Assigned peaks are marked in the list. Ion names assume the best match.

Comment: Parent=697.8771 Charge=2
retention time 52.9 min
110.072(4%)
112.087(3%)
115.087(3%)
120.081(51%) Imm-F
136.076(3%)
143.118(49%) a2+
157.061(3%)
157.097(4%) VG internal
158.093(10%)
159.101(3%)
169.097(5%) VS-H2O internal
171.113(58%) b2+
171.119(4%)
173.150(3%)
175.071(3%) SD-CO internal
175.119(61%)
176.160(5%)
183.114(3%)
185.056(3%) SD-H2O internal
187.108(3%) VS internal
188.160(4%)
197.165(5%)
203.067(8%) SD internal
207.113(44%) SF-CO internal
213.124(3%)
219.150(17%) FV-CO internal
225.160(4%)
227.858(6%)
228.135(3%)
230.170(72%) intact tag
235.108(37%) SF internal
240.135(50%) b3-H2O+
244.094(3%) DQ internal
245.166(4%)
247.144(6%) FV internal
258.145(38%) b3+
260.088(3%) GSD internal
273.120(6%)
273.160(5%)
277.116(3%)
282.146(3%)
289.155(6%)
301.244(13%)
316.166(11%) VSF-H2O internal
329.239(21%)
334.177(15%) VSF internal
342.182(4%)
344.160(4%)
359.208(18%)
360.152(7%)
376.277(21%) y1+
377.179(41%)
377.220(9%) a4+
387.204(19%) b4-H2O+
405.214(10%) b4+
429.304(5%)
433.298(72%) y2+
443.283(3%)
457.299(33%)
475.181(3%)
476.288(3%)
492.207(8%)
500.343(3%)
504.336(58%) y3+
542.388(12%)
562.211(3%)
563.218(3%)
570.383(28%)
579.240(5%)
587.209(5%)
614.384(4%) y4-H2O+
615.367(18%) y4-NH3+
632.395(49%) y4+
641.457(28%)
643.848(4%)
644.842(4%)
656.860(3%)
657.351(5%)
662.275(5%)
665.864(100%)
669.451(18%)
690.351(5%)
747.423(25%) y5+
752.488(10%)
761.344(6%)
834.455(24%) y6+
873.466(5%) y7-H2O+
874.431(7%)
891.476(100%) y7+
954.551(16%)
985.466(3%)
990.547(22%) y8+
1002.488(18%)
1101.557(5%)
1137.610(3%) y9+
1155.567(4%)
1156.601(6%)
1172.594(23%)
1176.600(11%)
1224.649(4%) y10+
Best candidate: AVSFVGSDQAGK(tmt) (prob. 0.99)
Elemental formula: C58[13C]4H100N15[15N]O20
Theoretical neutral mass: 1393.7404 Da
Precursor error: -0.6 ppm
Matched intensity: 58%
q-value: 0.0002

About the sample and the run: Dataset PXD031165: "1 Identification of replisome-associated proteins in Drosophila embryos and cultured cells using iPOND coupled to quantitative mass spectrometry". Origin (species): Drosophila melanogaster. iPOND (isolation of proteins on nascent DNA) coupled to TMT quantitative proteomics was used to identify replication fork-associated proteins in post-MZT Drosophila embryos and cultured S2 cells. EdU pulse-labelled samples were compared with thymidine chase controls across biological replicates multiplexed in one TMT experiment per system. Sample conditions: extract: iPOND streptavidin pull-down of EdU-labelled nascent chromatin; multiplexed conditions: EdU pulse and thymidine chase replicates. Protein digestion was performed with trypsin. Fragmented using HCD.